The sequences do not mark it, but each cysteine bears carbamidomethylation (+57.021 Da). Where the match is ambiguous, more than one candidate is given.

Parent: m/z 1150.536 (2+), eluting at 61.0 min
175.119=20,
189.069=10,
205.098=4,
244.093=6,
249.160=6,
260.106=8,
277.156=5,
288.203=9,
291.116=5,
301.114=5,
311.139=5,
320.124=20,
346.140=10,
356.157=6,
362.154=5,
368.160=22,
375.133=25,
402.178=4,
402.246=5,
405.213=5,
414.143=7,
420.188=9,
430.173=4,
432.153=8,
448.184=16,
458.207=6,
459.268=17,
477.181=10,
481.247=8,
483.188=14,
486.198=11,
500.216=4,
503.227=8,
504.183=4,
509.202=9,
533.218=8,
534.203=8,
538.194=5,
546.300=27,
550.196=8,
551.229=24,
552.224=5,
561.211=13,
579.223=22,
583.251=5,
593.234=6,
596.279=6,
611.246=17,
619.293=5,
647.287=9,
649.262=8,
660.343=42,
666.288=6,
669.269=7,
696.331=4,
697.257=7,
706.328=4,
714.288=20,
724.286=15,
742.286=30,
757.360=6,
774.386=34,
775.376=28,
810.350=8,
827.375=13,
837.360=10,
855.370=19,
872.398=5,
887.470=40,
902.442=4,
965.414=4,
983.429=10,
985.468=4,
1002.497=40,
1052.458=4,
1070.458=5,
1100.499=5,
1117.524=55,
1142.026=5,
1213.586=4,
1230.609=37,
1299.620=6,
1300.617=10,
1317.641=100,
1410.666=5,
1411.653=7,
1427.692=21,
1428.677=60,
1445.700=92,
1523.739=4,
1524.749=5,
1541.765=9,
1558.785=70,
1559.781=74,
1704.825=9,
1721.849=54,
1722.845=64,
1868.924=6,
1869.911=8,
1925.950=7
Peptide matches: {"MGADGFYIQSLDDLNNSGNLR": "secure"}
Modified residues: none | Calculated mass: 2299.0539 Da | Matched intensity: 83% | Bond coverage: 19 of 20 | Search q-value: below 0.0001 | Protein match: DUF1471 domain-containing protein (GPY51_06520, A0A6L9JK75) | Taxon: Photorhabdus laumondii
Fragment annotation: 175.119 y1, 288.203 y2, 402.246 y3, 459.268 y4, 546.300 y5, 660.343 y6, 774.386 y7, 887.470 y8, 1002.497 y9, 1117.524 y10, 1230.609 y11, 1317.641 y12, 1445.700 y13, 1558.785 y14, 1721.849 y15, 1868.924 y16, 1925.950 y17, 189.069 b2, 260.106 b3, 375.133 b4, 432.153 b5, 579.223 b6, 742.286 b7, 855.370 b8, 983.429 b9, 1070.458 b10, 757.360 y7-NH3, 985.468 y9-NH3, 1100.499 y10-NH3, 1213.586 y11-NH3, 1299.620 y12-H2O, 1300.617 y12-NH3, 1427.692 y13-H2O, 1428.677 y13-NH3, 1541.765 y14-NH3, 1704.825 y15-NH3, 414.143 b5-H2O, 561.211 b6-H2O, 837.360 b8-H2O, 965.414 b9-H2O, 1052.458 b10-H2O, 551.229 a6, 714.288 a7, 827.375 a8, 1142.026 p-NH3++, 205.098 int(GF), 244.093 int(GAD), 249.160 int(YI-CO), 277.156 int(YI), 301.114 int(GADG), 311.139 int(FY), 320.124 int(DGF), 368.160 int(GFY), 405.213 int(YIQ), 481.247 int(GFYI), 483.188 int(DGFY), 552.224 a6 M+1, 775.376 y7 M+1, 1559.781 y14 M+1, 1722.845 y15 M+1, 1869.911 y16 M+1

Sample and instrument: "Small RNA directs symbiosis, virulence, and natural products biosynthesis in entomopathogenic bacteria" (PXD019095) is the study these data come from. The sample is from Photorhabdus laumondii. Peptides were produced with trypsin as the protease. Source instrument: Q Exactive.